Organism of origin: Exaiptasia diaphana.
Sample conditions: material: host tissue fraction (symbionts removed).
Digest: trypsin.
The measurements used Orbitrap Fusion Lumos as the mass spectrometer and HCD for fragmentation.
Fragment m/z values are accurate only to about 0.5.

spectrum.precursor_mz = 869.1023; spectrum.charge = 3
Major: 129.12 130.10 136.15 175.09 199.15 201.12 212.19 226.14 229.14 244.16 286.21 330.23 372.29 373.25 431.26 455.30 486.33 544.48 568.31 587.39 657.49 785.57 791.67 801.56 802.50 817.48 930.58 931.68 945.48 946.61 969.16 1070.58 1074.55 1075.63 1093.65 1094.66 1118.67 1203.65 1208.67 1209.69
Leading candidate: VDPNSGVISTGAEGIDYETITNPKK
Confidence: 90%
Next best: -
Formula: C112H181N29O42; Error: -2.6 ppm; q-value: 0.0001; Neutral mass: 2604.285 Da; Residues the ladder does not order: V1-V7, I8-I15, T19-I20, P23-K25
Interpreted peaks: 129.12 (y1-H2O), 1208.67 (y10), 801.56 (y7), 136.15 (immonium Y), 372.29 (y3), 1209.69 (y10 iso1), 587.39 (y5), 930.58 (y8), 486.33 (y4), 1093.65 (y9), 969.16 (y18^2), 802.50 (y7 iso1), 1070.58 (a12), 931.68 (y8 iso1)